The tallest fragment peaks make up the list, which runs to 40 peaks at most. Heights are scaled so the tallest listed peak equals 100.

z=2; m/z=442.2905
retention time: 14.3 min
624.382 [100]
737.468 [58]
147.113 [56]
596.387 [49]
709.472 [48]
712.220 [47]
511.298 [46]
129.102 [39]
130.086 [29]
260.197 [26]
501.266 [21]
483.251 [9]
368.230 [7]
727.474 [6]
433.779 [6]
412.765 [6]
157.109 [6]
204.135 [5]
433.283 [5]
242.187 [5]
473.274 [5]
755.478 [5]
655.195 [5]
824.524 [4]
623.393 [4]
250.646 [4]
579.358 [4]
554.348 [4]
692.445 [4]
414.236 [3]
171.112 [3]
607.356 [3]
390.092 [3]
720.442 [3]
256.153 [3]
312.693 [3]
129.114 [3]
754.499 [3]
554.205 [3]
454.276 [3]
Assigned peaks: y_1-H2O = 129.102; a_1 = 129.114; y_1-NH3 = 130.086; y_1 = 147.113; int GI = 171.112; y_2-H2O = 242.187; b_5++ = 256.153; y_2 = 260.197; b_6++ = 312.693; precursor-H2O++ = 433.283; precursor-NH3++ = 433.779; b_4 = 454.276; b_5 = 511.298; a_6 = 596.387; b_6-NH3 = 607.356; b_6 = 624.382; a_7 = 709.472; b_7-NH3 = 720.442; y_7 = 727.474; b_7 = 737.468
Call: RPTVGILK
P(correct): 98%
Mods: none
Formula: C40H74N12O10
Mass error: +1.5 ppm
Share of listed intensity explained: 77%
Backbone bonds with an ion: 5 of 7
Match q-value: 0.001
Source protein: Bifunctional purine biosynthesis protein PurH (purH, B2URE6)
Protein positions: 262-269
Organism: Akkermansia muciniphila
Measured neutral mass: 882.566 Da
Residues whose order the peaks leave open: P2-V4

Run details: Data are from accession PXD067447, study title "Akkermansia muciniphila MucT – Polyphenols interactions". The material is from Akkermansia muciniphila ATCC BAA-835. Digested with trypsin. How were the spectra acquired? On Orbitrap Exploris 480, using HCD.